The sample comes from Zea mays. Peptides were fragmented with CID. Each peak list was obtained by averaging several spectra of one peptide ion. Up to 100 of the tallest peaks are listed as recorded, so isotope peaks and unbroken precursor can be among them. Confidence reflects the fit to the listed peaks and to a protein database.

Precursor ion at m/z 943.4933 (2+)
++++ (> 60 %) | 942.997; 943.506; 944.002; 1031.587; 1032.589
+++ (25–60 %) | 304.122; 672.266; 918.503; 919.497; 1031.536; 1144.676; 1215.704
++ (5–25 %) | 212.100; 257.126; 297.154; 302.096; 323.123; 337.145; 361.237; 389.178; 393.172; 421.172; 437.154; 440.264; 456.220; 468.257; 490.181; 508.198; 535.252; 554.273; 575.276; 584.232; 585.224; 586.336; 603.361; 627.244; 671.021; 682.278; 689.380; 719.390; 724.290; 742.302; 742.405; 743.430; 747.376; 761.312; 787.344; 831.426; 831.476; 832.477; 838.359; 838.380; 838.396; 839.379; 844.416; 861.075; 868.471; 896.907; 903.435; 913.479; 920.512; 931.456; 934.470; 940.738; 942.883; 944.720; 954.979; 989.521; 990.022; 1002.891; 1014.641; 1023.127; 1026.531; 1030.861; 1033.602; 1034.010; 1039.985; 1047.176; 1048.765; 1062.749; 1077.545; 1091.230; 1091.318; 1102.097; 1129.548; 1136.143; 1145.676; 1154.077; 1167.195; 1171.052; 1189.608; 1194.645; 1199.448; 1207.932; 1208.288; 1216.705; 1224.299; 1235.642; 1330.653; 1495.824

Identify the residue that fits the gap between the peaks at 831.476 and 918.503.
The gap is 87.027, which matches serine (S), residue mass 87.032.

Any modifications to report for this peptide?
No.

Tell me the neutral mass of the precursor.
It is 1884.972 Da, since (m/z − 1.00728) × 2 gives that value.

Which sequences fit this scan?
GTYADYAILSLDELTLK
ID confidence: almost certain, 99%

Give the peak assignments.
- 1031.587: y9
- 1032.589: y9 13C
- 918.503: y8
- 1144.676: y10
- 304.122: b3-H2O
- 1215.704: y11
- 919.497: y8 13C
- 603.361: y5
- 586.336: y5-NH3
- 742.302: b7
- 1216.705: y11 13C
- 920.512: y8 13C2
- 490.181: b5-H2O
- 724.290: b7-H2O
- 1145.676: y10 13C
- 1033.602: y9 13C2
- 831.476: y7
- 361.237: y3
- 508.198: b5
- 934.470: parent-H2O++
- 393.172: b4
- 421.172: int ADYA
- 832.477: y7 13C